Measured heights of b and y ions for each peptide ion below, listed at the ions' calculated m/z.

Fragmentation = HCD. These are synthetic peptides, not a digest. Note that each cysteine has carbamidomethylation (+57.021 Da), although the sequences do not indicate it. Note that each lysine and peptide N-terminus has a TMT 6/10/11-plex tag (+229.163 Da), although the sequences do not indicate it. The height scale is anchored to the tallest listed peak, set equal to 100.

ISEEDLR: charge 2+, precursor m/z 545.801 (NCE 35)
175.119 [12] [y1]; 288.203 [100] [y2]; 343.254 [7] [b1]; 403.230 [2] [y3]; 430.286 [2] [b2]
532.273 [1] [y4]; 559.329 [4] [b3]; 688.371 [3] [b4]; 748.347 [2] [y6]; 803.398 [36] [b5]
916.482 [1] [b6]

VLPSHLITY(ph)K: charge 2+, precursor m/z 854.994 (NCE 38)
329.239 [100] [b1]; 376.276 [44] [y1]; 382.237 [2] [b5(2+)]; 442.323 [90] [b2]; 542.294 [4] [y6(2+)]
619.305 [14] [y2]; 626.407 [11] [b4]; 634.336 [10] [y8(2+)]; 690.878 [8] [y9(2+)]; 720.353 [37] [y3]
763.466 [21] [b5]; 833.437 [35] [y4]; 876.550 [13] [b6]; 946.521 [17] [y5]; 989.635 [10] [b7]
1083.580 [11] [y6]; 1170.612 [9] [y7]; 1267.665 [30] [y8]; 1380.749 [5] [y9]

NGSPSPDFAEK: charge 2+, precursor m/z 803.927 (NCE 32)
344.213 [41] [b1]; 376.276 [63] [y1]; 401.235 [31] [b2]; 468.255 [6] [y6(2+)]; 488.267 [100] [b3]
505.318 [25] [y2]; 511.771 [1] [y7(2+)]; 560.298 [3] [y8(2+)]; 576.355 [20] [y3]; 672.351 [29] [b5]
723.424 [70] [y4]; 838.451 [4] [y5]; 884.431 [49] [b7]; 935.504 [33] [y6]; 1022.536 [7] [y7]
1031.500 [6] [b8]; 1102.537 [8] [b9]; 1119.588 [45] [y8]; 1206.620 [6] [y9]; 1231.579 [12] [b10]
1263.642 [12] [y10]

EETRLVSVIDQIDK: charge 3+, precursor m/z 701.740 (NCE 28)
376.276 [30] [y1]; 488.255 [4] [b2]; 491.303 [17] [y2]; 572.332 [9] [b8(2+)]; 604.387 [9] [y3]
628.874 [13] [b9(2+)]; 686.388 [100] [b10(2+)]; 732.445 [30] [y4]; 750.417 [13] [b11(2+)]; 806.959 [9] [b12(2+)]
808.483 [9] [y12(2+)]; 847.472 [9] [y5]; 864.472 [17] [b13(2+)]

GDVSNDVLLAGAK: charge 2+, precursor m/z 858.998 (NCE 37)
287.192 [7] [b1]; 376.276 [39] [y1]; 402.219 [72] [b2]; 447.313 [16] [y2]; 501.287 [21] [b3]
504.334 [51] [y3]; 575.371 [49] [y4]; 588.319 [13] [b4]; 688.456 [32] [y5]; 702.362 [11] [b5]
801.540 [23] [y6]; 817.389 [100] [b6]; 900.608 [20] [y7]; 916.457 [44] [b7]; 1015.635 [5] [y8]
1029.541 [44] [b8]; 1129.678 [4] [y9]; 1142.625 [24] [b9]; 1213.663 [13] [b10]; 1216.710 [8] [y10]
1270.684 [6] [b11]; 1315.778 [5] [y11]; 1341.721 [4] [b12]; 1430.805 [1] [y12]

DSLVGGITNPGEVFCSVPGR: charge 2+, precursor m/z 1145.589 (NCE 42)
175.119 [25] [y1]; 232.140 [2] [y2]; 329.193 [54] [y3]; 345.197 [62] [b1]; 428.262 [14] [y4]
432.229 [100] [b2]; 515.294 [12] [y5]; 545.313 [72] [b3]; 644.382 [29] [b4]; 675.324 [6] [y6]
701.403 [20] [b5]; 758.425 [36] [b6]; 822.393 [7] [y7]; 871.509 [13] [b7]; 921.461 [10] [y8]
972.556 [6] [b8]; 1050.504 [2] [y9]; 1086.599 [9] [b9]; 1107.525 [2] [y10]; 1204.578 [13] [y11]
1318.621 [2] [y12]; 1369.716 [1] [b12]; 1419.669 [3] [y13]; 1646.796 [4] [y16]; 1745.864 [1] [y17]

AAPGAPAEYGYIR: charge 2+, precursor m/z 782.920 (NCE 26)
175.119 [18] [y1]; 288.203 [2] [y2]; 301.207 [41] [b1]; 372.244 [100] [b2]; 469.297 [2] [b3]
508.288 [2] [y4]; 526.319 [3] [b4]; 597.356 [27] [b5]; 632.820 [6] [y12(2+)]; 671.351 [26] [y5]
765.446 [4] [b7]; 800.394 [1] [y6]; 894.488 [23] [b8]; 968.484 [23] [y8]; 1039.521 [3] [y9]
1057.552 [4] [b9]; 1096.542 [6] [y10]; 1114.573 [6] [b10]; 1193.595 [87] [y11]; 1264.632 [25] [y12]
1277.636 [6] [b11]; 1390.720 [7] [b12]

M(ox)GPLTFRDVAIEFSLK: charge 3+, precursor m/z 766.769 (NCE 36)
362.234 [2] [y4(2+)]; 376.276 [100] [y1]; 377.206 [19] [b1]; 434.227 [6] [b2]; 489.360 [38] [y2]
524.794 [9] [b7(2+)]; 568.350 [2] [y8(2+)]; 576.392 [66] [y3]; 582.308 [23] [b8(2+)]; 631.842 [4] [b9(2+)]
644.364 [13] [b4]; 667.360 [11] [b10(2+)]; 703.914 [6] [y10(2+)]; 723.460 [85] [y4]; 723.902 [9] [b11(2+)]
777.448 [30] [y11(2+)]; 788.424 [26] [b12(2+)]; 827.972 [6] [y12(2+)]; 852.503 [72] [y5]; 861.958 [6] [b13(2+)]
884.514 [4] [y13(2+)]; 892.480 [6] [b6]; 905.474 [9] [b14(2+)]; 933.040 [51] [y14(2+)]; 961.551 [94] [y15(2+)]
965.587 [30] [y6]; 1036.624 [30] [y7]; 1135.692 [23] [y8]; 1250.719 [15] [y9]

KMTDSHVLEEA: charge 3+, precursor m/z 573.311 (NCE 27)
219.098 [6] [y2]; 348.140 [5] [y3]; 461.224 [4] [y4]; 467.775 [18] [b4(2+)]; 511.291 [9] [b5(2+)]
560.293 [1] [y5]; 579.821 [100] [b6(2+)]; 629.355 [53] [b7(2+)]; 685.897 [21] [b8(2+)]; 750.418 [12] [b9(2+)]

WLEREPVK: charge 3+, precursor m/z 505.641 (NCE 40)
286.702 [13] [y3(2+)]; 376.276 [96] [y1]; 407.742 [42] [b4(2+)]; 416.250 [47] [b1]; 429.274 [22] [y5(2+)]
472.264 [14] [b5(2+)]; 475.344 [42] [y2]; 493.795 [5] [y6(2+)]; 520.790 [6] [b6(2+)]; 529.334 [49] [b2]
550.337 [13] [y7(2+)]; 570.324 [4] [b7(2+)]; 572.397 [100] [y3]; 658.376 [42] [b3]; 701.440 [17] [y4]
814.477 [2] [b4]; 857.541 [2] [y5]; 986.583 [1] [y6]; 1099.667 [2] [y7]; 1139.641 [2] [b7]

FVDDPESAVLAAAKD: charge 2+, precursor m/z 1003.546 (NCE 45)
377.239 [78] [b1]; 476.307 [22] [b2]; 491.303 [18] [y2]; 562.340 [15] [y3]; 591.334 [52] [b3]
633.377 [15] [y4]; 704.414 [10] [y5]; 706.361 [100] [b4]; 803.414 [2] [b5]; 817.498 [7] [y6]
916.567 [3] [y7]; 932.456 [8] [b6]; 1019.488 [9] [b7]; 1090.525 [9] [b8]; 1189.594 [3] [b9]

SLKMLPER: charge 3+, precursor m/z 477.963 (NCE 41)
175.119 [100] [y1]; 304.162 [2] [y2]; 317.202 [17] [b1]; 323.173 [1] [y5(2+)]; 394.276 [62] [b3(2+)]
401.214 [27] [y3]; 430.286 [11] [b2]; 459.796 [76] [b4(2+)]; 501.802 [4] [y6(2+)]; 514.298 [8] [y4]
516.338 [38] [b5(2+)]; 558.344 [7] [y7(2+)]; 564.864 [2] [b6(2+)]; 629.386 [13] [b7(2+)]; 645.339 [11] [y5]
787.544 [3] [b3]; 918.585 [3] [b4]; 1002.597 [1] [y6]

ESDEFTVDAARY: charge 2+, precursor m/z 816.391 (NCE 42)
182.081 [2] [y1]; 338.182 [8] [y2]; 359.213 [29] [b1]; 409.219 [6] [y3]; 446.245 [10] [b2]
480.257 [100] [y4]; 561.272 [72] [b3]; 595.283 [6] [y5]; 690.314 [65] [b4]; 694.352 [4] [y6]
725.854 [2] [b11(2+)]; 795.400 [4] [y7]; 837.383 [34] [b5]; 938.430 [19] [b6]; 942.468 [8] [y8]
1037.499 [2] [b7]; 1071.510 [12] [y9]; 1152.526 [18] [b8]; 1186.537 [2] [y10]; 1223.563 [2] [b9]
1273.570 [6] [y11]; 1294.600 [4] [b10]